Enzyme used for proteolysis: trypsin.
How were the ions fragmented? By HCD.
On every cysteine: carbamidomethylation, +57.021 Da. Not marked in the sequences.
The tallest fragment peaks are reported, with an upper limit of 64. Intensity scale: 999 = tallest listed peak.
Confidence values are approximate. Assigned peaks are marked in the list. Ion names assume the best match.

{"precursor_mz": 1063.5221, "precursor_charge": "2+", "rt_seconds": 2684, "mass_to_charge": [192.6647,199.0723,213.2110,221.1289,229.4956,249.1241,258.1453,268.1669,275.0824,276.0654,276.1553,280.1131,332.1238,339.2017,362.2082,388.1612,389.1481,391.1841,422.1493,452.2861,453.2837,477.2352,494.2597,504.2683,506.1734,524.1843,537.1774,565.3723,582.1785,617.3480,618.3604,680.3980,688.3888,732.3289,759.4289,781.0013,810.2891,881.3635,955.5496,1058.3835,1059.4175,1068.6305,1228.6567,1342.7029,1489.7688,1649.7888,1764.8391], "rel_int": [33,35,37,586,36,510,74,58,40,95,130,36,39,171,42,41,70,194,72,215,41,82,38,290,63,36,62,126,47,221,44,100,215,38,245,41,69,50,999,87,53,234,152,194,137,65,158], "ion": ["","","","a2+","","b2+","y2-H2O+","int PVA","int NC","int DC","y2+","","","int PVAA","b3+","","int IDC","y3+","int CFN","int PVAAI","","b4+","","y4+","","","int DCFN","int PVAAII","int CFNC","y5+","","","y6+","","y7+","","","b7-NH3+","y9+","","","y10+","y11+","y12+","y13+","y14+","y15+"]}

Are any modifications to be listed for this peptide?
Modifications to report: none.

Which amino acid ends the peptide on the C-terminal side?
Lysine (K)

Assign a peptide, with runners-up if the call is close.
TFIDCFNCLPVAAIIDEK (confidence 0.99)

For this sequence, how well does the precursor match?
Theory gives m/z 1063.5185; the error is then +3.4 ppm.

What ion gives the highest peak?
Ion: y9+. m/z: 955.5496. Corresponds to the last 9 residues (PVAAIIDEK), charge 1+.

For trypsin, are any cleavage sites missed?
It has none.